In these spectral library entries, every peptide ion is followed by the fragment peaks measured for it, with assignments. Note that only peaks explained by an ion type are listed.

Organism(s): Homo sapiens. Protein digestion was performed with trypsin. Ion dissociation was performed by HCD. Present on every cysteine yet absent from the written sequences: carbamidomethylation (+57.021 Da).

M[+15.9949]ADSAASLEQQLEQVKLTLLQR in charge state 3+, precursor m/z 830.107
102.056 19 imm. E
155.081 47 b2-CH4SO
173.128 25 internal-SL-CO
175.119 40 y1
191.085 97 a2
200.139 36 internal-QV-CO
201.123 21 internal-SL
219.080 100 b2
228.134 21 internal-QV
243.134 22 internal-LE
270.109 28 b3-CH4SO
303.177 23 y2
334.107 40 b3
371.192 23 internal-LEQ
416.261 28 y3
529.343 31 y4
630.392 70 y5
743.477 71 y6
871.572 85 y7
970.643 40 y8
1098.702 45 y9
1227.740 62 y10
1340.825 37 y11
1468.872 22 y12
Reliability: 99%

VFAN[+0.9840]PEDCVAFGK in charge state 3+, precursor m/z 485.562
102.056 43 imm. E
120.082 100 imm. F
129.103 46 y1-H2O
130.087 16 y1-NH3
133.044 30 imm. C(cam)
147.114 29 y1
186.125 19 y2-H2O
199.109 13 internal-PE-CO
204.136 84 y2
219.150 53 a2
227.104 20 internal-PE
247.146 45 b2
276.067 13 internal-DC
334.141 18 internal-FAN[+0.9840]
342.132 36 internal-N[+0.9840]PE
351.205 50 y3
422.243 80 y4
433.211 35 b4
521.311 31 y5
530.259 15 b5
681.344 16 y6
796.371 18 y7
Reliability: 99%

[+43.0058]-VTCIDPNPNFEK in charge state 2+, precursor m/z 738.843
120.080 7 imm. F
130.086 6 y1-NH3
133.043 17 imm. C(cam)
143.082 22 b1
147.113 14 y1
212.103 20 internal-PN
226.119 11 b2-H2O
234.091 10 internal-TC-CO
244.129 10 b2
258.146 10 y2-H2O
262.086 47 internal-TC
276.155 10 y2
359.170 11 internal-PNF
375.168 7 internal-TCI
386.149 11 b3-H2O
389.150 15 internal-CID
423.224 12 y3
488.214 13 internal-PNFE
490.197 13 internal-TCID
570.270 8 internal-PNPNF
634.320 89 y5
699.312 6 internal-PNPNFE
748.362 13 y6
828.395 6 y7-NH3
845.416 100 y7
943.424 8 y8-NH3
960.442 35 y8
1073.525 14 y9
Reliability: 99%

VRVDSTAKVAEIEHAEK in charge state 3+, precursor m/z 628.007
110.072 12 imm. H
120.081 11 b2-NH3^2+
129.103 100 y1-H2O
145.097 14 internal-TA-CO
147.113 15 y1
155.081 11 internal-TA-H2O
173.092 20 internal-TA
301.187 20 internal-TAK
314.172 8 internal-AEI
347.190 7 y3
470.276 32 b4
478.782 18 b9^2+
484.253 20 y4
726.383 39 y6
729.389 69 b7
837.402 14 y7-H2O
855.420 16 y7
857.482 43 b8
926.454 79 y8
1025.523 19 y9
Reliability: 99%

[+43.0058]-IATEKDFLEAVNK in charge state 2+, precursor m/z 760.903
120.081 10 imm. F
129.103 100 a1
130.086 15 y1-NH3
147.113 25 y1
157.098 34 b1
228.135 22 b2
244.129 21 y2-NH3
261.156 54 y2
301.187 7 a3
311.171 12 b3-H2O
360.226 11 y3
431.266 12 y4
560.305 10 y5
820.462 8 y7
935.481 17 y8
1063.581 9 y9
Reliability: 99%